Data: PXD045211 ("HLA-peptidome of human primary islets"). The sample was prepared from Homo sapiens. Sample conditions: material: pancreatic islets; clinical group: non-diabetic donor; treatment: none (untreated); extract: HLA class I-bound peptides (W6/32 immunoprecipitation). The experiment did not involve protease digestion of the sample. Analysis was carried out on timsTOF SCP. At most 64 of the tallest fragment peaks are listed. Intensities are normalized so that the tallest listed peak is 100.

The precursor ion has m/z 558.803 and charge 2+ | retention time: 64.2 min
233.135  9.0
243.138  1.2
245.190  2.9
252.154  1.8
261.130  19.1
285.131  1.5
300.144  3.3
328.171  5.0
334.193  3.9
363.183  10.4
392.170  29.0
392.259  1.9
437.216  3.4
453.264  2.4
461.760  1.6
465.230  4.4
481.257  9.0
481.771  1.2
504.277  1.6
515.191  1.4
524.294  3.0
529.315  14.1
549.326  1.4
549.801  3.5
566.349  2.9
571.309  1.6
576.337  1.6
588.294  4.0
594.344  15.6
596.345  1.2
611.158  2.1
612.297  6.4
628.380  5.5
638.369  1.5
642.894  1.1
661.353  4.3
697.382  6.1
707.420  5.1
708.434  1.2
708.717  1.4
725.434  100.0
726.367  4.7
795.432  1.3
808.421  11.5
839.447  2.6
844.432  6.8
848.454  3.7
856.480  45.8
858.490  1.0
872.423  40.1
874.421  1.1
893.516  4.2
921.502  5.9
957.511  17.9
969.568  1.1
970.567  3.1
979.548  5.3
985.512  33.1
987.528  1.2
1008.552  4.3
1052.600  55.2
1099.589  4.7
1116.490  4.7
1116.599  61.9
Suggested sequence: M(+15.99)LMPVHFLL
Confidence in the match: 0.99
Chemical formula: C53H85N11O11S2
Calculated mass: 1115.5871 Da
Explained intensity: 76%
From protein: Urocortin-3 (UCN3, Q969E3)
Position in protein: 1-9
Organism: Homo sapiens
Measured neutral mass: 1115.591 Da
Order not shown by the fragments: none
Fragment annotation: 233.135 (a2), 245.190 (y2), 261.130 (b2), 328.171 (b3-CH4SO), 334.193 (PVH internal), 363.183 (b6^2+), 392.170 (b3), 392.259 (y3), 465.230 (MPVH internal), 481.257 (PVHF internal), 524.294 (b5-CH4SO), 529.315 (y4), 549.801 (prec-H2O^2+), 588.294 (b5), 594.344 (PVHFL internal), 628.380 (y5), 661.353 (b6-CH4SO), 725.434 (y6), 808.421 (b7-CH4SO), 844.432 (a7), 856.480 (y7), 872.423 (b7), 921.502 (b8-CH4SO), 957.511 (a8), 969.568 (y8), 985.512 (b8), 1116.599 (prec)